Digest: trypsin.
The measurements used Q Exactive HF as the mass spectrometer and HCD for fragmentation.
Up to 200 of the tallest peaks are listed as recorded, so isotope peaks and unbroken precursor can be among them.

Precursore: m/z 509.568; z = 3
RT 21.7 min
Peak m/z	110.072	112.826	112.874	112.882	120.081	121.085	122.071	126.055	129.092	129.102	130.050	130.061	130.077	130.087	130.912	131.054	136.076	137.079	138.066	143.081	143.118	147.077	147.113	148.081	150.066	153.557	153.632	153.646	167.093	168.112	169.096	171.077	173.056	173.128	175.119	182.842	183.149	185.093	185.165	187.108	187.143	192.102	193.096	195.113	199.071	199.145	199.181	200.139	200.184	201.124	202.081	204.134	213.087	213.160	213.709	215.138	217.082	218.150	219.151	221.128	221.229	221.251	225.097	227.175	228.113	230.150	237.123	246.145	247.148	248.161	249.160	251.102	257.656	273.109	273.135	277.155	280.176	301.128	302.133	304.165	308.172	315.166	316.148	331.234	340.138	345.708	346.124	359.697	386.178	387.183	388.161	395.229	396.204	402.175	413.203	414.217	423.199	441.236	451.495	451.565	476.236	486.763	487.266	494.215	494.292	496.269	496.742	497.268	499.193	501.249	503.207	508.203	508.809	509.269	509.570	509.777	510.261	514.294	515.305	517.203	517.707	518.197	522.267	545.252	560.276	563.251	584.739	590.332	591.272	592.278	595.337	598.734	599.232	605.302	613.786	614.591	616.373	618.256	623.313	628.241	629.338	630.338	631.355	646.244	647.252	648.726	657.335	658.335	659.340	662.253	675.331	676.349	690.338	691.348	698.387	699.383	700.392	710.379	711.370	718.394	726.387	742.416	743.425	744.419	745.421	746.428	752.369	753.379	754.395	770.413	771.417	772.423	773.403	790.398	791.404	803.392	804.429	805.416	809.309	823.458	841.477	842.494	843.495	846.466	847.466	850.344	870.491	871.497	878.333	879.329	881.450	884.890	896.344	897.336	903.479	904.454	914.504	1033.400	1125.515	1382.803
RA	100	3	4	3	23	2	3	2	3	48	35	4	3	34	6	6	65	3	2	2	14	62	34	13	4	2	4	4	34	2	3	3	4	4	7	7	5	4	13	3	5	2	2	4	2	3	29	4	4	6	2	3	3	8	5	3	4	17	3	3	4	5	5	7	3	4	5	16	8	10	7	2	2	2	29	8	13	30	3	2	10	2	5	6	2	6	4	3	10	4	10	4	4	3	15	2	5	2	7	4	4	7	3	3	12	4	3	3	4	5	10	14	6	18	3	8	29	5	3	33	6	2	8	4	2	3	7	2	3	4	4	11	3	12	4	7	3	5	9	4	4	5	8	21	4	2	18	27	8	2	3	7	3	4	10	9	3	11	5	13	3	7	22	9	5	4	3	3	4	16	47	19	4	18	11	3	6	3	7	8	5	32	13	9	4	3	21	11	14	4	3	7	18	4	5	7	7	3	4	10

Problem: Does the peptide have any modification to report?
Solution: No reportable modification.

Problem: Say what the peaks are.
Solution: 147.113 (y1 +K) | 218.150 (y2 +A) | 331.234 (y3 +L) | 494.292 (y4 +Y) | 631.355 (y5 +H) | 718.394 (y6 +S) | 359.697 (y6 2+) | 881.450 (y7 +Y) | 1125.515 (y9 +DE) | 613.786 (y10 2+ +T) | 301.128 (b2 +HY) | 402.175 (b3 +T) | 517.203 (b4 +D) | 646.244 (b5 +E) | 809.309 (b6 +Y) | 896.344 (b7 +S) | 1033.400 (b8 +H) | 598.734 (b9 2+ +Y) | 129.102 (y1-H2O) | 130.087 (y1-NH3) | 200.139 (y2-H2O) | 201.124 (y2-NH3) | 496.742 (y8-H2O 2+) | 499.193 (b4-H2O) | 628.241 (b5-H2O) | 878.333 (b7-H2O) | 273.135 (a2) | 509.570 (precursor 3+) | 346.124 (internal-TDE) | 388.161 (internal-YSH) | 501.249 (internal-SHYL) | 110.072 (H immonium) | 136.076 (Y immonium) | 137.079 (Y immonium M+1) | 219.151 (y2 M+1) | 302.133 (b2 M+1) | 599.232 (b9 2+ M+1) | 647.252 (b5 M+1) | 879.329 (b7-H2O M+1)

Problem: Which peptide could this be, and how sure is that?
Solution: HYTDEYSHYLAK
Certainty: 99%

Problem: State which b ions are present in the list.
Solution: b2, b3, b4, b5, b6, b7, b8 and b9.

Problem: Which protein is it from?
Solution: Multifunctional protein URA2 (URA2, P07259), residues 113 to 124.

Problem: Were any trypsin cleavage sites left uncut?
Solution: It has none.

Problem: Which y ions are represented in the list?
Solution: y1, y2, y3, y4, y5, y6, y7, y9 and y10.